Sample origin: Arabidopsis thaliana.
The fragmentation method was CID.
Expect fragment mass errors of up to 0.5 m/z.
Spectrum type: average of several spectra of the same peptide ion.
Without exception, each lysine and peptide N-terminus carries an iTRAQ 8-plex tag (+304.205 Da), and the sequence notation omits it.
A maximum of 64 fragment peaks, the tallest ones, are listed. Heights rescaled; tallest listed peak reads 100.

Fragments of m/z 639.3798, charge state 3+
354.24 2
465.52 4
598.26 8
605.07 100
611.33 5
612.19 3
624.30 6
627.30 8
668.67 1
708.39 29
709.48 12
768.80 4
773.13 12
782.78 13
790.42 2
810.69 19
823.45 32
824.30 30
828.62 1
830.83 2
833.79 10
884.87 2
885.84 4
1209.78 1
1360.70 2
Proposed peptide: GMVLAKPGSITPH [highly likely, 90%]
PTMs: only the fixed ones | Molecular formula: C72[13C]14H146N22[15N]2O22S | Explained intensity: 64% | Bonds covered: 3 of 12 | Protein's organism: Arabidopsis thaliana | Stretches of unproven order: G1-K6, G8-I10, T11-H13
Assigned peaks:
354.24 2 y3
465.52 4 a2
598.26 8 unknown
605.07 100 b6²⁺
611.33 5 y6
612.19 3 y6 M+1
624.30 6 unknown
627.30 8 unknown
668.67 1 unknown
708.39 29 y7
709.48 12 y7 M+1
768.80 4 unknown
773.13 12 b10-H2O²⁺
782.78 13 unknown
790.42 2 unknown
810.69 19 unknown
823.45 32 b11-H2O²⁺
824.30 30 unknown
828.62 1 unknown
830.83 2 unknown
833.79 10 unknown
884.87 2 unknown
885.84 4 unknown
1209.78 1 unknown
1360.70 2 unknown